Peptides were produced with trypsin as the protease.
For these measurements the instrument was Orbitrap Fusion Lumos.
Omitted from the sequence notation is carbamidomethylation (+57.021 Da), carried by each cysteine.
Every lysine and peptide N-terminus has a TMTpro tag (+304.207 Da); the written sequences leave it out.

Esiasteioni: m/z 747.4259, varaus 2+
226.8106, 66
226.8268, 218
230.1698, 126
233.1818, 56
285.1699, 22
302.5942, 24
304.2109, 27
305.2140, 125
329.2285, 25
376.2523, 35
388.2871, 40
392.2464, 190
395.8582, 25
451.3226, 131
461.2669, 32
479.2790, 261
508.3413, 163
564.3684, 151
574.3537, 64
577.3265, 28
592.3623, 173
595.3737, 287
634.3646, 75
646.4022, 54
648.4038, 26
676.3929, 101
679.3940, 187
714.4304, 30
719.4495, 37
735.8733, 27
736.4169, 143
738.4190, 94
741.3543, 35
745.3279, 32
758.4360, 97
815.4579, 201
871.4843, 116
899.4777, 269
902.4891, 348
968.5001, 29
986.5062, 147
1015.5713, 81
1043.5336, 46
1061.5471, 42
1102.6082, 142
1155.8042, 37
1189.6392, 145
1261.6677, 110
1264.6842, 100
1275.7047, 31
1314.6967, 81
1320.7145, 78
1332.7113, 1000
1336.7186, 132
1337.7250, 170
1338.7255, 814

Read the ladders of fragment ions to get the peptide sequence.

At charge 2+, a precursor m/z of 747.4259 gives a neutral mass of 1492.837 Da.

Starting from water plus a proton (19.018), the y series reads from the C-terminus:
y1 451.3226: +432.3048 = K(+304.21)
y2 508.3413: +57.0187 = G
y3 595.3737: +87.0324 = S
y4 758.4360: +163.0623 = Y
y5 815.4579: +57.0219 = G
y6 902.4891: +87.0312 = S
y7 1015.5713: +113.0822 = L/I
y8 1102.6082: +87.0369 = S
Subtracting the last y ion from MH+: 391.24 = S with the terminal +304.21

b ladder, starting at 1.007 for a proton, read from the N-terminus:
b1 392.2464: +391.2391 = S with the terminal +304.21
b2 479.2790: +87.0326 = S
b3 592.3623: +113.0833 = L/I
b4 679.3940: +87.0317 = S
b5 736.4169: +57.0229 = G
b6 899.4777: +163.0608 = Y
b7 986.5062: +87.0285 = S
b8 1043.5336: +57.0274 = G
Taking water and the last b ion from MH+ leaves 432.30 = K(+304.21)

Match: SSISGYSGK, calculated mass 1492.838 Da. The steps do not tell L from I, so the letters chosen there are not shown by the ladders.

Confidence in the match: almost certain, 99%
Marked peaks:
ion	m/z
y1	451.3226
y2	508.3413
y3	595.3737
y4	758.4360
y5	815.4579
y6	902.4891
y7	1015.5713
y8	1102.6082
b1	392.2464
b2	479.2790
b3	592.3623
b4	679.3940
b5	736.4169
b6	899.4777
b7	986.5062
b8	1043.5336
b2-H2O	461.2669
b3-H2O	574.3537
b7-H2O	968.5001
a3	564.3684
a6	871.4843
parent-H2O^2	738.4190
tag ion	305.2140